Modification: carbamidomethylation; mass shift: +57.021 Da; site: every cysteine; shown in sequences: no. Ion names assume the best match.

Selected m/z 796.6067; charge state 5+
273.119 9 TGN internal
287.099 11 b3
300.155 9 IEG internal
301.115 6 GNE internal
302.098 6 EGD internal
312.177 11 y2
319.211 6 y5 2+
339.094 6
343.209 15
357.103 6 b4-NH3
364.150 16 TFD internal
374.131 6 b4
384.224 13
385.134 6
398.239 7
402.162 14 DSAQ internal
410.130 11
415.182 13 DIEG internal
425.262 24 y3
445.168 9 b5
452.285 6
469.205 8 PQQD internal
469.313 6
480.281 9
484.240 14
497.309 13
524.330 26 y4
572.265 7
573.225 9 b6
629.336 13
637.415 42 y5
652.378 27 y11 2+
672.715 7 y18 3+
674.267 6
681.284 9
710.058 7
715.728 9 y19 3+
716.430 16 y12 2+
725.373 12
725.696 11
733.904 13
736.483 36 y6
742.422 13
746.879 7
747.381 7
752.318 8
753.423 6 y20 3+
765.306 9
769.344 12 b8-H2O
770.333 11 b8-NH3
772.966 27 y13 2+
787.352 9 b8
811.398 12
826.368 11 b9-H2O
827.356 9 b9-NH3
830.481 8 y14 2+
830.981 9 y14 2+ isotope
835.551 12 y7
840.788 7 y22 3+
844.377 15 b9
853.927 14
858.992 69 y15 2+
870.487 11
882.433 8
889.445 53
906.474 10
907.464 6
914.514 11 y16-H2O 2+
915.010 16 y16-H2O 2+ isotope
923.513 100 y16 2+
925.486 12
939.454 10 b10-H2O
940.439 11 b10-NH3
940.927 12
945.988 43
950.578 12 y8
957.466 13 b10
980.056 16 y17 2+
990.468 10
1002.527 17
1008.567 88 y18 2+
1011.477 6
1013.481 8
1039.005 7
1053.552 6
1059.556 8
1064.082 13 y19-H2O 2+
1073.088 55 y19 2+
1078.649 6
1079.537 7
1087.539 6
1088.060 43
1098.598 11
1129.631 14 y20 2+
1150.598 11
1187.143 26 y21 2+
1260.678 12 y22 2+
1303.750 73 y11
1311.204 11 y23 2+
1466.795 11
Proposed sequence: GNDSAQTLGITGNETFDIEGIEGDLKPQQDVVLVIHR
Probability correct: 99%
Precursor error: +0.0 ppm | Backbone bonds with an ion: 27 of 36 | Protein's organism: Cupriavidus necator | Measured neutral mass: 3977.997 Da | Order not shown by the fragments: G1-D3, T7-L8, T11-E14, P27-Q29, H36-R37
Apparently also in the isolation window: QPGDTQALIPASLDLQLNTAAPR, charge 3, m/z 797.43; its peaks: y3 343.209, y6 629.336, y7 742.422, b8 811.398, y10 1098.598, y14 1466.795

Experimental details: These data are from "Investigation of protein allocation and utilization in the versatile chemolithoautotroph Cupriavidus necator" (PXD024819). The biological source of the sample is Cupriavidus necator H16. Experimental condition: strain: H16 (DSM 428); genome: GCA_000009285.2; material: whole cells; setting: chemostat steady state; medium: minimal medium, ammonium limitation (fructose carbon source); dilution rate: 0.20 per hour. Digest: trypsin. Run on Q Exactive HF, fragmented with HCD.